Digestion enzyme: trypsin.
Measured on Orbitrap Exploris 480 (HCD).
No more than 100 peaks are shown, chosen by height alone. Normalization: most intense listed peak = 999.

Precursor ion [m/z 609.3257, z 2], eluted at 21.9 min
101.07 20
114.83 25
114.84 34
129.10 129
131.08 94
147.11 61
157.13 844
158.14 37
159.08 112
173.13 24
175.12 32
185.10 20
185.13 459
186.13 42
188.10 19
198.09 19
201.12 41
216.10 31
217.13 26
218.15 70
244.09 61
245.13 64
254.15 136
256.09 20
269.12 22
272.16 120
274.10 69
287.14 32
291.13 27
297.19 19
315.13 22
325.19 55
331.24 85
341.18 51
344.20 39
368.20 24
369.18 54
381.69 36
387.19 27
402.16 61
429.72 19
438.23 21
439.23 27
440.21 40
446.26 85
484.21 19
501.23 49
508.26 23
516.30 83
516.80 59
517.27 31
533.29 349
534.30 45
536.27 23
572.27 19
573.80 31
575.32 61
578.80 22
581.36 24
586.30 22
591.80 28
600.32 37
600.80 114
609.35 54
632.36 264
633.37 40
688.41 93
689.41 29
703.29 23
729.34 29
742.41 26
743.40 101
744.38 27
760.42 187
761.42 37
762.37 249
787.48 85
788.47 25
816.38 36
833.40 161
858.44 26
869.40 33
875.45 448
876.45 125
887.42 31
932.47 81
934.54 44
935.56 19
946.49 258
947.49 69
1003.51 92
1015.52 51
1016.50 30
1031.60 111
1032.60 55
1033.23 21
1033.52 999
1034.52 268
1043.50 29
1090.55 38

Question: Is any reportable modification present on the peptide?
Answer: None to report.

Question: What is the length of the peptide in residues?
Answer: 12 residues long.

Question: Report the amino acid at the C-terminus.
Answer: That is lysine (K).

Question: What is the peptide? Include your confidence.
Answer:
#1 ALSADQVSDLAK | confident, 99%

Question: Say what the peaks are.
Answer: 147.11 [y1], 218.15 [y2], 331.24 [y3], 446.26 [y4], 533.29 [y5], 632.36 [y6], 760.42 [y7], 875.45 [y8], 438.23 [y8++], 946.49 [y9], 1033.52 [y10], 517.27 [y10++], 573.80 [y11++], 185.13 [b2], 272.16 [b3], 887.42 [b9], 129.10 [y1-H2O], 201.12 [y2-NH3], 742.41 [y7-H2O], 743.40 [y7-NH3], 429.72 [y8-NH3++], 1015.52 [y10-H2O], 1016.50 [y10-NH3], 508.26 [y10-H2O++], 254.15 [b3-H2O], 325.19 [b4-H2O], 440.21 [b5-H2O], 869.40 [b9-H2O], 157.13 [a2], 600.32 [precursor-H2O++], 131.08 [internal SA-CO], 159.08 [internal SA], 244.09 [internal DQ], 256.09 [internal SAD-H2O], 274.10 [internal SAD], 387.19 [internal LSAD], 402.16 [internal SADQ], 101.07 [Q immonium], 158.14 [a2 iso1], 534.30 [y5 iso1], 633.37 [y6 iso1], 761.42 [y7 iso1], 876.45 [y8 iso1], 947.49 [y9 iso1], 1034.52 [y10 iso1]
Apparently also in the isolation window: QSAVAPEMMVR, 2+, precursor 609.81. Ions: 175.12 [y1], 216.10 [b2], 287.14 [b3], 536.27 [y4], 762.37 [y6], 833.40 [y7], 932.47 [y8], 1003.51 [y9], 1090.55 [y10]